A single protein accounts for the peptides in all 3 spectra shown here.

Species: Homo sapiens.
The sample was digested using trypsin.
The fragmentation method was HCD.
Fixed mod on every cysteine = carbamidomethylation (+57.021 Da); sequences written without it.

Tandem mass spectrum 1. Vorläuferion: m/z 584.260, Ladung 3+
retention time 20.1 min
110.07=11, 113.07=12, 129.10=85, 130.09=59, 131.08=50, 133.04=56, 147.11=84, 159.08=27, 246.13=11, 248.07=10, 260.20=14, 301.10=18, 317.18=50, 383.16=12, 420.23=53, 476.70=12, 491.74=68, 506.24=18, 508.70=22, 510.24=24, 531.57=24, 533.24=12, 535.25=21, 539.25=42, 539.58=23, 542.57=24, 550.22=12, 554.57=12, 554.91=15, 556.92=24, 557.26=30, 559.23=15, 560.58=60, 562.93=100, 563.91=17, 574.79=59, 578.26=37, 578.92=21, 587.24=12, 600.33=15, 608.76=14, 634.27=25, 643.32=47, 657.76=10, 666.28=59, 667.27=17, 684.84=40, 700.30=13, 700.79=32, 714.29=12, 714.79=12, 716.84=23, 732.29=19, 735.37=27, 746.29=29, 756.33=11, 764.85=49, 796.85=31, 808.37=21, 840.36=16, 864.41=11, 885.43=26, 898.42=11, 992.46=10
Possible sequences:
1. ASCM[Oxidation]HRQETVDCLK	0.99
Peaks accounted for: imm(H) = 110.07; y1-H2O = 129.10; y1-NH3 = 130.09; a2 = 131.08; imm(C(cam)) = 133.04; y1 = 147.11; b2 = 159.08; internal SC = 248.07; y2 = 260.20; b3-H2O = 301.10; y3 = 420.23; b8 2+ = 508.70; y12 3+ = 531.57; y4 = 535.25; b9-H2O 2+ = 550.22; b9 2+ = 559.23; y13 3+ = 560.58; parent-CH4SO 3+ = 562.93; y9 2+ = 574.79; parent-H2O 3+ = 578.26; b10 2+ = 608.76; y10 2+ = 643.32; b11-NH3 2+ = 657.76; b11 2+ = 666.28; y11-CH4SO 2+ = 684.84; y11 2+ = 716.84; y6 = 735.37; b12 2+ = 746.29; y12-CH4SO 2+ = 764.85; y12 2+ = 796.85; y13-CH4SO 2+ = 808.37; y13 2+ = 840.36; y7 = 864.41

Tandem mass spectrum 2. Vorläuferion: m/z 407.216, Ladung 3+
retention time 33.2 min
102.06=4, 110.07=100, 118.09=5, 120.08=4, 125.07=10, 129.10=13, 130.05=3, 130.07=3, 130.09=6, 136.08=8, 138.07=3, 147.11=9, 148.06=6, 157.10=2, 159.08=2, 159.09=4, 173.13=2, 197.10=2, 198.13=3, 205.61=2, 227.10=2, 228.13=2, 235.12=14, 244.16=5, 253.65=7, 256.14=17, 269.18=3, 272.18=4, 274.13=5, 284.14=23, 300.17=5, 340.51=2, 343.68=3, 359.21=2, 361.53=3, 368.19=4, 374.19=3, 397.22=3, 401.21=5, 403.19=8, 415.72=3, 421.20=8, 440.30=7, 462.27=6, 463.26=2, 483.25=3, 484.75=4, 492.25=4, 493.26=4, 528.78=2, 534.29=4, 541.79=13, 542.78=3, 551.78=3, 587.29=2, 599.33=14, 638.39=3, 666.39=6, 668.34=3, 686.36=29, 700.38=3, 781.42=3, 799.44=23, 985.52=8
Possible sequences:
1. HPWISHRSTV	0.99
Peaks accounted for: imm(H) = 110.07; y1 = 118.09; imm(W) = 159.09; b2 = 235.12; internal PW-CO = 256.14; internal PW = 284.14; y5 2+ = 300.17; y6 2+ = 343.68; y9 3+ = 361.53; internal PWI = 397.22; parent-H2O 3+ = 401.21; b3-H2O = 403.19; b3 = 421.20; y4 = 462.27; y8-NH3 2+ = 484.75; b8-H2O 2+ = 492.25; y8 2+ = 493.26; b4 = 534.29; y9 2+ = 541.79; b9-H2O 2+ = 542.78; b9 2+ = 551.78; y5 = 599.33; y6 = 686.36; y7 = 799.44; y8 = 985.52

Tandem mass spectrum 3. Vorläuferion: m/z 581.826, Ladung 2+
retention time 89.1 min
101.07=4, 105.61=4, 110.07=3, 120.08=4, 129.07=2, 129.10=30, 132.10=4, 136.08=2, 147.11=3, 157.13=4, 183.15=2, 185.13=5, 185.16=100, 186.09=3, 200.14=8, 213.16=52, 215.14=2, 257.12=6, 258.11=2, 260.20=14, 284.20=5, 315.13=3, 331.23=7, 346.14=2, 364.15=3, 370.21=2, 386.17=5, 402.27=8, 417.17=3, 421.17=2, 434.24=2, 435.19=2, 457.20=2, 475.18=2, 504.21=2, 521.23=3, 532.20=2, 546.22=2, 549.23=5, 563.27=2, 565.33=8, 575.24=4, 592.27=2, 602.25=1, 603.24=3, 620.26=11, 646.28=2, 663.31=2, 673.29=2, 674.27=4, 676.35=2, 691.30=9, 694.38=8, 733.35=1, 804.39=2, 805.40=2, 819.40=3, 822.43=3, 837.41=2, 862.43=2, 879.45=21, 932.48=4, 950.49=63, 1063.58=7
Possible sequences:
1. VLAGQEYAAKI	0.99
Peaks accounted for: imm(Q) = 101.07; internal AG = 129.07; y1 = 132.10; imm(Y) = 136.08; internal LA-CO = 157.13; internal LA = 185.13; a2 = 185.16; internal GQ = 186.09; internal AK = 200.14; b2 = 213.16; internal AGQ = 257.12; internal QE = 258.11; y2 = 260.20; b3 = 284.20; internal GQE = 315.13; y3 = 331.23; internal EYA-H2O = 346.14; internal EYA = 364.15; internal LAGQ = 370.21; internal AGQE = 386.17; y4 = 402.27; internal QEY = 421.17; internal YAAK = 434.24; internal EYAA = 435.19; y5 = 565.33; y6 = 694.38; y7-NH3 = 805.40; y7 = 822.43; y8-NH3 = 862.43; y8 = 879.45; y9-H2O = 932.48; y9 = 950.49; y10 = 1063.58

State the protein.
Calcium/calmodulin-dependent protein kinase type II subunit alpha (CAMK2A, Q9UQM7).

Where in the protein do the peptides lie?
VLAGQEYAAKI (33-43), HPWISHRSTV (268-277), ASCMHRQETVDCLK (278-291).

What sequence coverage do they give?
Of the 478 residues in the protein, the peptides cover 35, or 7%.